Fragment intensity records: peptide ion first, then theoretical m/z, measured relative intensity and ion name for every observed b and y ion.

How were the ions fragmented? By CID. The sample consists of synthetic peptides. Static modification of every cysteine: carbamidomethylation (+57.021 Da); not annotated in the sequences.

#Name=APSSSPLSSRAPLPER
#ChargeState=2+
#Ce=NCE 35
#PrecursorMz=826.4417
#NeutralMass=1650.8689
> 256.129 30 (b3)
> 343.161 20 (b4)
> 401.214 250 (y3)
> 430.193 50 (b5)
> 463.264 10 (y8 2+)
> 506.780 50 (y9 2+)
> 514.298 20 (y4)
> 521.270 10 (b11 2+)
> 527.246 30 (b6)
> 563.322 30 (y10 2+)
> 569.796 10 (b12 2+)
> 611.351 809 (y5)
> 626.338 20 (b13 2+)
> 640.330 50 (b7)
> 655.365 220 (y12 2+)
> 674.865 30 (b14 2+)
> 682.388 679 (y6)
> 698.881 320 (y13 2+)
> 727.362 60 (b8)
> 739.386 30 (b15 2+)
> 742.397 789 (y14 2+)
> 790.923 160 (y15 2+)
> 814.394 60 (b9)
> 838.489 40 (y7)
> 925.521 80 (y8)
> 970.495 400 (b10)
> 1012.553 50 (y9)
> 1041.532 250 (b11)
> 1125.637 30 (y10)
> 1138.585 20 (b12)
> 1222.690 90 (y11)
> 1251.669 589 (b13)
> 1309.722 50 (y12)
> 1348.722 20 (b14)
> 1396.754 20 (y13)
> 1477.765 999 (b15)
> 1483.786 20 (y14)

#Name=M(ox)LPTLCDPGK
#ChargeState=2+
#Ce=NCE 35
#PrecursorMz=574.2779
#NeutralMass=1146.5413
> 261.127 210 (b2)
> 301.187 140 (y3)
> 416.214 20 (y4)
> 444.218 150 (y8 2+)
> 459.227 10 (b4)
> 689.329 20 (y6)
> 732.342 20 (b6)
> 790.376 20 (y7)
> 847.369 120 (b7)
> 887.429 999 (y8)

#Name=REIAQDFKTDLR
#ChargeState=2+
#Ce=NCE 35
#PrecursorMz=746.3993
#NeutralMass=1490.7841
> 286.151 10 (b2)
> 288.203 589 (y2)
> 399.235 10 (b3)
> 430.717 10 (b7 2+)
> 470.272 20 (b4)
> 504.278 10 (y4)
> 598.331 40 (b5)
> 602.801 20 (b10 2+)
> 632.373 20 (y5)
> 668.349 10 (y11 2+)
> 713.358 450 (b6)
> 779.441 350 (y6)
> 860.426 30 (b7)
> 894.468 20 (y7)
> 988.521 30 (b8)
> 1093.564 10 (y9)
> 1204.596 999 (b10)
> 1206.648 160 (y10)
> 1317.680 40 (b11)
> 1335.690 30 (y11)

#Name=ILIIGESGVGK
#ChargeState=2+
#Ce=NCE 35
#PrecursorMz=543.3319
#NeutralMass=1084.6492
> 204.134 60 (y2)
> 227.175 470 (b2)
> 303.203 20 (y3)
> 340.259 420 (b3)
> 360.224 50 (y4)
> 430.248 220 (y9 2+)
> 447.256 60 (y5)
> 453.344 290 (b4)
> 486.790 20 (y10 2+)
> 510.365 60 (b5)
> 576.299 110 (y6)
> 633.320 909 (y7)
> 639.408 40 (b6)
> 726.440 30 (b7)
> 746.404 809 (y8)
> 783.461 10 (b8)
> 859.488 999 (y9)
> 882.529 130 (b9)
> 939.551 20 (b10)
> 972.572 40 (y10)

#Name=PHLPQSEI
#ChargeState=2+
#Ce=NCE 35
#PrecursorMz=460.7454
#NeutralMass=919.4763
> 132.102 50 (y1)
> 235.119 639 (b2)
> 261.145 320 (y2)
> 330.677 200 (b6 2+)
> 348.203 619 (b3)
> 395.198 719 (b7 2+)
> 445.256 70 (b4)
> 476.235 30 (y4)
> 573.288 999 (y5)
> 660.346 240 (b6)
> 686.372 190 (y6)
> 789.389 739 (b7)